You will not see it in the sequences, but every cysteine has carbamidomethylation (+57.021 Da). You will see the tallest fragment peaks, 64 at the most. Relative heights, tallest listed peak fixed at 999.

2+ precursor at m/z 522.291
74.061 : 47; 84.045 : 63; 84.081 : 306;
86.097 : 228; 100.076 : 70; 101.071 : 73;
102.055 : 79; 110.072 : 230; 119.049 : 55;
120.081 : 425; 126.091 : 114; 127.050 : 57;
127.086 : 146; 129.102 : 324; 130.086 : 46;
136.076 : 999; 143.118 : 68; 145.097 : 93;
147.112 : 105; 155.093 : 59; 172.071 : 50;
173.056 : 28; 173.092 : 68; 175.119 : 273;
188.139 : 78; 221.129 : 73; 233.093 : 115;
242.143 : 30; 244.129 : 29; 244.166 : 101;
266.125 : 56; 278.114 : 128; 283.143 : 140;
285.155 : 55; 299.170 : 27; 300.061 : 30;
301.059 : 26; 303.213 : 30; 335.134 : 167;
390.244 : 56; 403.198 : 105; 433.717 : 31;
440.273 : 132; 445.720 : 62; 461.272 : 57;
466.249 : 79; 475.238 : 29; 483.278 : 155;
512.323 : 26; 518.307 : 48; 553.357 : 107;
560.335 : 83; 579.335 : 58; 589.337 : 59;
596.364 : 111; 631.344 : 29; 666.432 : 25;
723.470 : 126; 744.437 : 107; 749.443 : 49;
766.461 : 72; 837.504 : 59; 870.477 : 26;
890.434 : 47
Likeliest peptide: YNGLIHK(+43.01)R (0.80)
Ion assignments: {"imm(L/I)": 86.097, "imm(H)": 110.072, "imm(Y)": 136.076, "y1": 175.119, "b2": 278.114, "int(NGL)": 285.155, "b3": 335.134, "y3-NH3": 466.249, "y3": 483.278, "y4-NH3": 579.335, "y4": 596.364, "y6-NH3": 749.443, "y6": 766.461}

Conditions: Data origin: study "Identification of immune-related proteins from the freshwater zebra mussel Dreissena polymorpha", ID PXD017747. The material is from Dreissena polymorpha. The proteins had been digested by trypsin. Instrument | Q Exactive HF.